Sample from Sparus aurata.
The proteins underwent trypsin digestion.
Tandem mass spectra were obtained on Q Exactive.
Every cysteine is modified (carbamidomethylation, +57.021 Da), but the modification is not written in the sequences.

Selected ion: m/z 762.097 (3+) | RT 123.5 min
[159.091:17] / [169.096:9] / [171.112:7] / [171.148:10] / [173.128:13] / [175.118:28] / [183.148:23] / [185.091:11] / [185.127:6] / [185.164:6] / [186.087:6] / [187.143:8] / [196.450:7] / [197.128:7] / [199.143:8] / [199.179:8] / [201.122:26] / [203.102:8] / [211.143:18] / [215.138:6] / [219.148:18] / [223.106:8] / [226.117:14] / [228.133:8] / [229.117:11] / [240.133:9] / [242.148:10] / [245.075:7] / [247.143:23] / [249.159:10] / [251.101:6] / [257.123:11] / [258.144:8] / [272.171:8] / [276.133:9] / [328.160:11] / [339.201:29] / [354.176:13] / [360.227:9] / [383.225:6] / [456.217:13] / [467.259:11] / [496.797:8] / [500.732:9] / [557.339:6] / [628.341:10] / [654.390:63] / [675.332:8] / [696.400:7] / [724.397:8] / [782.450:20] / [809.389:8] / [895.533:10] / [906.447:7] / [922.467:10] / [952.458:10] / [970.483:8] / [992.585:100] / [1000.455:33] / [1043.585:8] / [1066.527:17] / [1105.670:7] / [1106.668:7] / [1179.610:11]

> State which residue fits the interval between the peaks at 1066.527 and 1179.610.
The gap comes to 113.083. The residue that fits is leucine or isoleucine (L/I), residue mass 113.084.

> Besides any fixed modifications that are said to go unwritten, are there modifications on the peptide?
The answer is no.

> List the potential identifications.
AGQAQPQQISGILPIQPALTPR
Estimated confidence: almost certain

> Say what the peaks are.
175.118 = y1, 240.133 = int. ISG-H2O, 257.123 = b3, 258.144 = int. ISG, 272.171 = y2, 328.160 = b4, 339.201 = int. PIQ, 354.176 = int. QPQ, 383.225 = int. PALT, 456.217 = b5, 467.259 = int. PQQI, 496.797 = y9++, 557.339 = y5, 654.390 = y6, 782.450 = y7, 809.389 = b8, 895.533 = y8, 922.467 = b9, 992.585 = y9, 1066.527 = b11, 1105.670 = y10, 1106.668 = y10 isotope, 1179.610 = b12

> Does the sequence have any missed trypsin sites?
No.